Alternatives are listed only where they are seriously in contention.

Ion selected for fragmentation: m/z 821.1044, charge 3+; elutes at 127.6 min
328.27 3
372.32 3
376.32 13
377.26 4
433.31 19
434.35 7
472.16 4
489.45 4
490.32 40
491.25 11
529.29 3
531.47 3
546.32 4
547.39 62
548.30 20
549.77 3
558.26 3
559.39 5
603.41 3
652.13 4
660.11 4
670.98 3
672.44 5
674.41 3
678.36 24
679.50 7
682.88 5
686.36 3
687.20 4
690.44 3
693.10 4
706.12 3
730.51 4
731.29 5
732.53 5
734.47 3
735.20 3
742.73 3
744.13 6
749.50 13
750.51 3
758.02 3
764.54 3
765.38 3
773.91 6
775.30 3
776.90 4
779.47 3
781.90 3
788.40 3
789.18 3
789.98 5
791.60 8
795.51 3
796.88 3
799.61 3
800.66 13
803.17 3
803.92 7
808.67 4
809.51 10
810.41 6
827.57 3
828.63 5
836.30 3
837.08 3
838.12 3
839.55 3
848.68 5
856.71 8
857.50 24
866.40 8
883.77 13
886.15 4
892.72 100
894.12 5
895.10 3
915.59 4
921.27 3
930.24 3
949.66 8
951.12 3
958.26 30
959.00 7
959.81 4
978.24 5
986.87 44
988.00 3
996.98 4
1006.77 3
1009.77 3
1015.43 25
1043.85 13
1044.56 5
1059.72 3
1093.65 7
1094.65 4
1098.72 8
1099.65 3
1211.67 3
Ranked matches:
  MTIVTNAGGPGVLTTDALAMGGGK[TMT6plex]	very strong
Modified residues: a TMT 6/10/11-plex tag on K24
Formula: C102[13C]4H182N27[15N]O34S2
Error: -0.2 ppm
Matched intensity: 59%
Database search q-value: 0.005
From protein: Acetyl-CoA synthetase (PAPYR_1269, A0ABQ8UX06)
Protein's organism: Paratrimastix pyriformis
Peak annotations:
| m/z | ion |
|---|---|
| 892.72 | b19²⁺ |
| 547.39 | y4 |
| 986.87 | b21²⁺ |
| 490.32 | y3 |
| 958.26 | b20²⁺ |
| 1015.43 | b22²⁺ |
| 678.36 | y5 |
| 548.30 | y4 isotope |
| 433.31 | y2 |
| 376.32 | y1 |
| 749.50 | y6 |
| 883.77 | b19-H2O²⁺ |
| 1043.85 | b23²⁺ |
| 800.66 | b17²⁺ or y15-NH3²⁺ |
| 491.25 | y3 isotope |
| 866.40 | y17²⁺ |
| 434.35 | y2 isotope |
| 679.50 | y5 isotope |
| 377.26 | y1 isotope |
| 546.32 | b5 |
| 750.51 | y6 isotope |
| 788.40 | b8 |
| 1211.67 | b13 |

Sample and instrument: The sample under study is from Paratrimastix pyriformis. Sample details: material: cells; tmt channels: differential centrifugation subcellular fractions (LOPIT). Digestion enzyme: trypsin. Run on Orbitrap Fusion, fragmented with CID. Fragment masses are of low resolution, good to about 0.5 m/z.